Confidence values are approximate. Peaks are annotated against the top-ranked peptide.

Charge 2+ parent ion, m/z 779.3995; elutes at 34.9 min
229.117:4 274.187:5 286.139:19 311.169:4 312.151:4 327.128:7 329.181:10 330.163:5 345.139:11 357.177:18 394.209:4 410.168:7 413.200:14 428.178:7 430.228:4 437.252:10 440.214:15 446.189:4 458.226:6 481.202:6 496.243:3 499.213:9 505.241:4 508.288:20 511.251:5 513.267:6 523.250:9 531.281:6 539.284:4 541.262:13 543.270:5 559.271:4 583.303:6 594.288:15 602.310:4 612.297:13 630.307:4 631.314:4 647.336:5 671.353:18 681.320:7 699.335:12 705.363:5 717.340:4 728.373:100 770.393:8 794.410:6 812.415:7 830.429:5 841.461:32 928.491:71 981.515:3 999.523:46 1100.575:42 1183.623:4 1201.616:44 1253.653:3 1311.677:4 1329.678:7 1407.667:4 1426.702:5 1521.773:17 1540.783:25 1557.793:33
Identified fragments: 274.187: y2 +VR | 437.252: y3 +Y | 508.288: y4 +A | 671.353: y5 +Y | 728.373: y6 +G | 841.461: y7 +L | 928.491: y8 +S | 999.523: y9 +A | 1100.575: y10 +T | 1201.616: y11 +T | 1329.678: y13 +GA | 229.117: b2 +LD | 286.139: b3 +G | 357.177: b4 +A | 458.226: b5 +T | 559.271: b6 +T | 630.307: b7 +A | 717.340: b8 +S | 830.429: b9 +L | 981.515: y9-H2O | 1183.623: y11-H2O | 1311.677: y13-H2O | 1426.702: y14-H2O | 440.214: b5-H2O | 541.262: b6-H2O | 612.297: b7-H2O | 699.335: b8-H2O | 812.415: b9-H2O | 329.181: a4 | 430.228: a5 | 531.281: a6 | 602.310: a7 | 770.393: precursor-H2O++ | 1557.793: precursor | 345.139: int DGAT
Proposed sequence: LDGATTASLGYAYVR
Probability: 99%
Mods: none; Theoretical neutral mass: 1556.7835 Da; Error: +0.6 ppm; Intensity explained: 75%; Cleavages seen: 12 of 14; Protein: DUF2490 domain-containing protein (CCNA_01347, A0A0H3C723); Position in protein: 90-104; Species: Caulobacter vibrioides; Order not fixed by the main ion series: L1-D2, V14-R15

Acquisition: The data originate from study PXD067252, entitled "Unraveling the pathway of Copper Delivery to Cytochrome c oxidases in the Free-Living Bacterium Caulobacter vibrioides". Taxon: Caulobacter vibrioides NA1000. Conditions of this sample: strain: NA1000; material: whole cells. Proteins were proteolysed with trypsin. Mass spectrometer: timsTOF Pro.